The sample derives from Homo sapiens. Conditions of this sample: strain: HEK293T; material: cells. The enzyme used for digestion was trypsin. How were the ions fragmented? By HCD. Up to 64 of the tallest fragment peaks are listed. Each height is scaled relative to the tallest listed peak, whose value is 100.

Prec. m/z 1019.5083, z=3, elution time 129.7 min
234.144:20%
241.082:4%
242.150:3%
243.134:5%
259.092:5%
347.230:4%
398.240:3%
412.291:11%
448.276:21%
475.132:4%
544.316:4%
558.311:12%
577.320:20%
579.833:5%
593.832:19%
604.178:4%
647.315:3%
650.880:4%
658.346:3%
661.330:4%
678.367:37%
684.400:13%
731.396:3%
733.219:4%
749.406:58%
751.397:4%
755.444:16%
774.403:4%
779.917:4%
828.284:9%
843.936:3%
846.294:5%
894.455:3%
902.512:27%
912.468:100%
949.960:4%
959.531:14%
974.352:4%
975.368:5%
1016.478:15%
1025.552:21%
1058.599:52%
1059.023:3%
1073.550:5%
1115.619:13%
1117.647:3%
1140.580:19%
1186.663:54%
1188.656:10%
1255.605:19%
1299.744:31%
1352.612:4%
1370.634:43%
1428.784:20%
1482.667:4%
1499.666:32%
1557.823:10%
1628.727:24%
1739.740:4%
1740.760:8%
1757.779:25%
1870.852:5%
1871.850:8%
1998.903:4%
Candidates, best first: {"KLGISGQAFGVGALEEEDDDIYATETLSK": "99%"}
Modifications: none; Elemental formula: C133H210N32O50; Precursor error: +5.1 ppm; Share of listed intensity explained: 86%; Protein's organism: Homo sapiens; Neutral mass: 3055.503 Da; Order taken from the database: K1-I4, S5-Q7, S28-K29
Ion assignments:
234.144  y(2)
241.082  internal EE-H2O
242.150  internal GAL
243.134  internal LE
259.092  internal EE
347.230  y(3)
412.291  b(4)
448.276  y(4)
475.132  internal EDDD
558.311  b(12)^2+
577.320  y(5)
593.832  b(13)^2+
678.367  y(6)
684.400  b(7)
731.396  y(7)-H2O
749.406  y(7)
755.444  b(8)
843.936  b(17)^2+
894.455  y(8)-H2O
902.512  b(9)
912.468  y(8)
949.960  b(19)-H2O^2+
959.531  b(10)
1016.478  b(20)^2+
1025.552  y(9)
1058.599  b(11)
1115.619  b(12)
1140.580  y(10)
1186.663  b(13)
1255.605  y(11)
1299.744  b(14)
1352.612  y(12)-H2O
1370.634  y(12)
1428.784  b(15)
1499.666  y(13)
1557.823  b(16)
1628.727  y(14)
1739.740  y(15)-H2O
1870.852  y(16)
1871.850  y(16) isotope
1998.903  y(18)